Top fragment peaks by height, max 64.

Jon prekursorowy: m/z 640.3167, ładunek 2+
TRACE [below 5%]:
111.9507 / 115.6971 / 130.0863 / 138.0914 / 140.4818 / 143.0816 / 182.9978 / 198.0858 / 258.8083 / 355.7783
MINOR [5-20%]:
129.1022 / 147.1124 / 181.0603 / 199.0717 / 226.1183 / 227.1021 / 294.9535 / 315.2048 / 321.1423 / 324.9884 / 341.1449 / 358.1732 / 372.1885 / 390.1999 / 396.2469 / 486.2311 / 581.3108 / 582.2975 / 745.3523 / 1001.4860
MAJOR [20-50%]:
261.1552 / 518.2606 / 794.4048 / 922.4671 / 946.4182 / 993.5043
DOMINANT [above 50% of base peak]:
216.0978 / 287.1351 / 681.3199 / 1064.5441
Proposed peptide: SQAAQLYQENK
Certainty: 99%
PTMs: none
Formula: C54H86N16O20
Calculated monoisotopic mass: 1278.6204 Da
Measured neutral mass: 1278.619 Da
Order not shown by the fragments: S1-Q2
Matched peaks:
y1-H2O+ 129.1022
y1-NH3+ 130.0863
int AA 143.0816
y1+ 147.1124
b2-H2O+ 198.0858
b2-NH3+ 199.0717
b2+ 216.0978
y2+ 261.1552
b3+ 287.1351
b4-NH3+ 341.1449
b4+ 358.1732
y3-H2O+ 372.1885
y3+ 390.1999
b5+ 486.2311
y4+ 518.2606
b6-H2O+ 581.3108
b6-NH3+ 582.2975
y5+ 681.3199
b7-NH3+ 745.3523
y6+ 794.4048
y7+ 922.4671
y8+ 993.5043
b9-H2O+ 1001.4860
y9+ 1064.5441

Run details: Material from Homo sapiens was analysed. For these spectra the fragmentation method was HCD.